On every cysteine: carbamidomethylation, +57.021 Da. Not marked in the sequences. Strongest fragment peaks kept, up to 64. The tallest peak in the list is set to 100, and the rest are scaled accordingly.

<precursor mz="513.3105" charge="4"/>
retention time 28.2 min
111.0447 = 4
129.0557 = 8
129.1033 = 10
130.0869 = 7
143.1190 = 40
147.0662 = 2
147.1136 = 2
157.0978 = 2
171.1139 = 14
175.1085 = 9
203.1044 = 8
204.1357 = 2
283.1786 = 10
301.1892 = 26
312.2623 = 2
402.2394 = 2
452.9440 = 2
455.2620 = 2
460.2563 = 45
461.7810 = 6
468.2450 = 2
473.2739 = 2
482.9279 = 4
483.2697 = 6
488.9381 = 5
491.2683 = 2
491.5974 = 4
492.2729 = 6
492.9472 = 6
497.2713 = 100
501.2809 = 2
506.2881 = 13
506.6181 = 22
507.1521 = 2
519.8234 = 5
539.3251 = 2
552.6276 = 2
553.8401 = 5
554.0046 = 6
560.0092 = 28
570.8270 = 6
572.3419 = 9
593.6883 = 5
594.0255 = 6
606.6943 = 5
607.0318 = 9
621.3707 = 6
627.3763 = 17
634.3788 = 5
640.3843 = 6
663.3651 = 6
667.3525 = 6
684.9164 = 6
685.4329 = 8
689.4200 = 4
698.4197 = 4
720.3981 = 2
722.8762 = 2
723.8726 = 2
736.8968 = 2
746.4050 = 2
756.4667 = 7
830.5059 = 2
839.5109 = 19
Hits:
#1 AVTTPGKKGATPGKALVATPGK - 99%
Precursor mass error: +8.9 ppm; Cleavages seen: 14 of 21; From protein: Nucleolin (NCL, P19338); Location: 103-124; Protein's organism: Homo sapiens; Observed mass: 2049.213 Da
Interpreted peaks:
147.1136,y1
204.1357,y2
301.1892,y3
402.2394,y4
473.2739,y5
572.3419,y6
685.4329,y7
756.4667,y8
519.8234,y11(2+)
634.3788,y14(2+)
698.4197,y15(2+)
839.5109,y18(2+)
560.0092,y18(3+)
593.6883,y19(3+)
627.3763,y20(3+)
171.1139,b2
129.1033,y1-18
130.0869,y1-17
283.1786,y3-18
455.2620,y5-18
689.4200,y15-18(2+)
830.5059,y18-18(2+)
143.1190,a2
594.0255,y19(3+) 13C

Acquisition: The biological source of the sample is Homo sapiens. The peptides come from proteins digested with trypsin. Spectra were acquired by HCD fragmentation.